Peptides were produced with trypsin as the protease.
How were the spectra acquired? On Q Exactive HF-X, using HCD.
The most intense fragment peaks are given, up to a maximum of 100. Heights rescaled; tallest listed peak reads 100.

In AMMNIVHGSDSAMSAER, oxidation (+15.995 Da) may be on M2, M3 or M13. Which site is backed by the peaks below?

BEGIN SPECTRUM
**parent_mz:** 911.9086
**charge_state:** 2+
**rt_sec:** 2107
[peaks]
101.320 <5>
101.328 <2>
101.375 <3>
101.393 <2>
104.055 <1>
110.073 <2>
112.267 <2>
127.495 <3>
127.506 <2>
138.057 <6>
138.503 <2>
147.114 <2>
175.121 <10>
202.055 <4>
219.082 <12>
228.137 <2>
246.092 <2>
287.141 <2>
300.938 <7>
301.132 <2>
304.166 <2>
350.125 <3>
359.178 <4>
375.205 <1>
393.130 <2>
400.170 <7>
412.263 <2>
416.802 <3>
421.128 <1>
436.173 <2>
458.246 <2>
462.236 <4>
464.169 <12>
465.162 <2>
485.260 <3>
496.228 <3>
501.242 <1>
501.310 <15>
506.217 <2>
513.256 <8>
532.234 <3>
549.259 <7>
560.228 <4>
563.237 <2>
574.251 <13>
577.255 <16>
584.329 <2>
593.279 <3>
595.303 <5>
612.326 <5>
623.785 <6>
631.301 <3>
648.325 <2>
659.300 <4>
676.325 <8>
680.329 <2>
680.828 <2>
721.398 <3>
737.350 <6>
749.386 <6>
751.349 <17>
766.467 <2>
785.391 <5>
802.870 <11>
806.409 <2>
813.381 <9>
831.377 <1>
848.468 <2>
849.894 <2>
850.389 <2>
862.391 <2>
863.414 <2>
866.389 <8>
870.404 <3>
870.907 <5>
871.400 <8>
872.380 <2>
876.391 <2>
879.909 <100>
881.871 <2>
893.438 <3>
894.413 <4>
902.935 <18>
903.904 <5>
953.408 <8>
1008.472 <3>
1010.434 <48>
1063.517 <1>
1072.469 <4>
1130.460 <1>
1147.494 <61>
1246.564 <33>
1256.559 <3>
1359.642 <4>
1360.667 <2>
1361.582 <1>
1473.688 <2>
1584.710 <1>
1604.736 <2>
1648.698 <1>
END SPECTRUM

Ion evidence (b2 at 219.082, y15²⁺ at 802.870 and y15 at 1604.736) fits M2, not M3. Checked against y10 at 1010.434, y11 at 1147.494 and y12 at 1246.564: M2 fits, no fit for M13. AM[Oxidation]MNIVHGSDSAMSAER, modified at M2.

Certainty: 99%
Peak identities: 104.06: imm. M, 110.07: imm. H, 175.12: y1, 219.08: b2, 228.14: int. NI, 246.09: int. MN, 287.14: y2-NH3, 304.17: y2, 350.13: b3, 359.18: int. MNI, 375.21: y3, 393.13: int. M[Oxidation]MN, 400.17: b4-CH4SO, 436.17: a4, 458.25: int. MNIV, 462.24: y4, 464.17: b4, 506.22: int. M[Oxidation]MNI, 513.26: b5-CH4SO, 549.26: a5, 560.23: b5-NH3, 574.25: y11²⁺, 577.26: b5, 593.28: y5, 612.33: b6-CH4SO, 623.79: y12²⁺, 648.33: a6, 659.30: b6-NH3, 676.33: b6, 680.33: y13²⁺, 680.83: y13²⁺+i, 737.35: y14²⁺, 749.39: b7-CH4SO, 751.35: y7, 785.39: a7, 802.87: y15²⁺, 806.41: b8-CH4SO, 813.38: b7, 870.40: b8, 876.39: y16²⁺, 879.91: precursor-CH4SO²⁺, 893.44: b9-CH4SO, 953.41: y9, 1008.47: b10-CH4SO, 1010.43: y10, 1072.47: b10, 1130.46: y11-NH3, 1147.49: y11, 1246.56: y12, 1359.64: y13, 1361.58: b13, 1473.69: y14, 1604.74: y15, 1648.70: b16